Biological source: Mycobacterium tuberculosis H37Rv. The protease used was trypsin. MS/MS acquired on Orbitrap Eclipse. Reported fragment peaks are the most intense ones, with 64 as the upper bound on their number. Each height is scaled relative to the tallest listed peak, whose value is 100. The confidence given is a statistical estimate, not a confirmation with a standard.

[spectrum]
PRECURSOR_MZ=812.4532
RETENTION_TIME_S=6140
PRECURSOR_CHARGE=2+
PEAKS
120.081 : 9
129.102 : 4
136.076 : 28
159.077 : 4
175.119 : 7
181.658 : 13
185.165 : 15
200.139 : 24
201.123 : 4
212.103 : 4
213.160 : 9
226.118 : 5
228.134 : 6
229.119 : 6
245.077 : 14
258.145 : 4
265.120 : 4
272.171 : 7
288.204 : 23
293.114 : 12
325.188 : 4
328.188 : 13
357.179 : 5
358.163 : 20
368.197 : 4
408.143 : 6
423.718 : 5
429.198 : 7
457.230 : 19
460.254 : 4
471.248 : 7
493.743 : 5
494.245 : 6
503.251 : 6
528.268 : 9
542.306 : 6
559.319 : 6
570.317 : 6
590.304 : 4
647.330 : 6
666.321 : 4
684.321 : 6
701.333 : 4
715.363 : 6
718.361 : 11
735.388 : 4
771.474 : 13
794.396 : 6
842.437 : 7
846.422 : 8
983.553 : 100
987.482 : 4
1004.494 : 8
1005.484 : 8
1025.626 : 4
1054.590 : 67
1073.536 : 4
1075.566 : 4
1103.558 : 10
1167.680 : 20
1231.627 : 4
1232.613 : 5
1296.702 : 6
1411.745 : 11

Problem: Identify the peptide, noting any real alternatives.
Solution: {"VLDEIAPDLVVGDLR": "firm"}

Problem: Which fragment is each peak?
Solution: y_1 = 175.119, y_2 = 288.204, y_4 = 460.254, y_5 = 559.319, y_7 = 771.474, y_9 = 983.553, y_10 = 1054.590, y_11 = 1167.680, y_13 = 1411.745, b_2 = 213.160, b_3 = 328.188, b_4 = 457.230, b_5 = 570.317, a_2 = 185.165, internal LD-CO = 201.123, internal LD = 229.119, internal DE = 245.077, internal LDE = 358.163, internal DEIA = 429.198, internal LDEI = 471.248

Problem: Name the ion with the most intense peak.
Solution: Peak at m/z 983.553, assigned y_9: the last 9 residues (PDLVVGDLR), charge 1+.

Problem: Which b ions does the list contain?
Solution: b2, b3, b4 and b5.